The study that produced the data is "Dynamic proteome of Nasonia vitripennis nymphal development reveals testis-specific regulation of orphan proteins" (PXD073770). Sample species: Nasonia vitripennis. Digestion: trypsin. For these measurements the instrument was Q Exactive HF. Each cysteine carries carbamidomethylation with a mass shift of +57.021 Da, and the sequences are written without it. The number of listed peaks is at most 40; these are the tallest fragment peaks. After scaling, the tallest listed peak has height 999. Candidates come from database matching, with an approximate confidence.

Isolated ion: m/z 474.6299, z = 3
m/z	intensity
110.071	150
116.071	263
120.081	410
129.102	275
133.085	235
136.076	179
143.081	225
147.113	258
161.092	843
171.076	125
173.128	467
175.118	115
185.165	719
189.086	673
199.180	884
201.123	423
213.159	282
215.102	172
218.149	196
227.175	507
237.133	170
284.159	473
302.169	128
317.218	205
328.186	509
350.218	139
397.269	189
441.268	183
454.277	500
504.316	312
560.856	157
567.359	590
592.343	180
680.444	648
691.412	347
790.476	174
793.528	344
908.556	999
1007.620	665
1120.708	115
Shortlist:
  TSIIVDILLHVAK [confident]
Modified residues: none | Matched intensity: 82% | Bonds covered: 11 of 12 | Measured neutral mass: 1420.868 Da
Peak labels: {"110.071": "imm(H)", "129.102": "y1-H2O", "147.113": "y1", "161.092": "a2", "171.076": "b2-H2O", "185.165": "int. IV-CO", "189.086": "b2", "199.180": "int. II-CO", "201.123": "y2-NH3", "213.159": "int. IV", "215.102": "int. VD", "218.149": "y2", "227.175": "int. II", "237.133": "int. HV", "284.159": "b3-H2O", "302.169": "b3", "317.218": "y3", "328.186": "int. IVD", "350.218": "int. LHV", "397.269": "y7 2+", "441.268": "int. IIVD", "454.277": "y4", "504.316": "y9 2+", "560.856": "y10 2+", "567.359": "y5", "680.444": "y6", "793.528": "y7", "908.556": "y8", "1007.620": "y9", "1120.708": "y10"}